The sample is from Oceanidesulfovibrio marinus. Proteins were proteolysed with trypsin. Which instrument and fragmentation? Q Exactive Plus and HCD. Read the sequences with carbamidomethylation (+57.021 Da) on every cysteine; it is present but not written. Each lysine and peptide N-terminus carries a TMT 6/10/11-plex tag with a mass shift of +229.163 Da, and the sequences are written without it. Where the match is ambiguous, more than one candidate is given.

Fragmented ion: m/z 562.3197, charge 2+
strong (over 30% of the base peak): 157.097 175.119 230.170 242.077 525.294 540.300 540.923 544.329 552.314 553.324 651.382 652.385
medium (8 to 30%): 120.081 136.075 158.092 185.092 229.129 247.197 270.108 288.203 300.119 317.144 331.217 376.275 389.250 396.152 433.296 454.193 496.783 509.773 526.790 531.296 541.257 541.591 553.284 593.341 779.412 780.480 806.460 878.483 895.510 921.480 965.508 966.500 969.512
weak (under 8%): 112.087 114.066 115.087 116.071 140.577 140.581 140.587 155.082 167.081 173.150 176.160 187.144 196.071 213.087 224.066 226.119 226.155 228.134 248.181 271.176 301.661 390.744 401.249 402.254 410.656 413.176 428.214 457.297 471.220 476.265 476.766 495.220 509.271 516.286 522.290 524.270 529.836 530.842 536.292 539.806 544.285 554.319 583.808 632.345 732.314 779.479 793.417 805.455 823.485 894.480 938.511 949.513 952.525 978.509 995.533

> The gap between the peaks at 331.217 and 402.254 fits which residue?
With a residue mass of 71.037, alanine (A) matches the gap of 71.037.

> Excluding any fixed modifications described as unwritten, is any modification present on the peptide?
Nope.

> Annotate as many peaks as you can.
175.119 is y1 +R | 593.341 is y5 | 793.417 is y7 +AE | 331.217 is b1 +T | 402.254 is b2 +A | 531.296 is b3 +E | 632.345 is b4 +T | 779.412 is b5 +F | 878.483 is b6 +V | 949.513 is b7 +A | 158.092 is y1-NH3 | 229.129 is y2-NH3 | 112.087 is imm R-NH3 | 120.081 is imm F | 230.170 is whole tag

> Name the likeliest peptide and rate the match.
TAETFVAR (prob. 99%)

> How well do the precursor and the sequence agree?
Calculated m/z: 562.3191; error: +1.1 ppm.